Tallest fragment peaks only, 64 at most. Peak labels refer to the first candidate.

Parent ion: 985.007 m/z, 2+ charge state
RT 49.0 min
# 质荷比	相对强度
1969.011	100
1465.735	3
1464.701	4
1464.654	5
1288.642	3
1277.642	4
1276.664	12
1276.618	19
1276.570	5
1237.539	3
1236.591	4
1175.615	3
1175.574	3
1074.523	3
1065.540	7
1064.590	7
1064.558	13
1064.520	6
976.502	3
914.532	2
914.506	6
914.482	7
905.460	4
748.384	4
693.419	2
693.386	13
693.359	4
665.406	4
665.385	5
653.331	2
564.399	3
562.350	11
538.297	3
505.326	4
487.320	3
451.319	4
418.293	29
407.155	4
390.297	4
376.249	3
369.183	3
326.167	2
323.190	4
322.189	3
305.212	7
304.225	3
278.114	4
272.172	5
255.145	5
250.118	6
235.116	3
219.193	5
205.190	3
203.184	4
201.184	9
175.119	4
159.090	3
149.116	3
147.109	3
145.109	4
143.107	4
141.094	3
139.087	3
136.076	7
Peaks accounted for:
175.119	y1
272.172	y2
1064.558	y9
1276.618	y11
1464.701	y13
418.293	b1
505.326	b2
562.350	b3
693.386	b4
905.460	b6
255.145	y2-NH3
369.183	y3-NH3
487.320	b2-H2O
390.297	a1
976.502	precursor-NH3^2+
1969.011	precursor
326.167	internal PDL
305.212	whole tag
Peptide call: (itraq8)-LSGMPDLSLSFMNPR (confidence 0.99)
Modified residues: an iTRAQ 8-plex tag on the N-terminus
Elemental formula: C79[13C]7H141N22[15N]O25S2
Theoretical neutral mass: 1968.0116 Da
Share of listed intensity explained: 54%
Bond coverage: 7 of 14
Source protein: AP-3 complex subunit mu-1 (AP3M1, A0ABI7ZZJ7)
Protein positions: 225-239
Neutral mass: 1967.999 Da
Residues the ladder does not order: P5-D6, L7-N13

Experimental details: Sample origin: Felis catus. Sample details: time: 7 days post-infection. enzyme=trypsin. Instrument | TripleTOF 5600.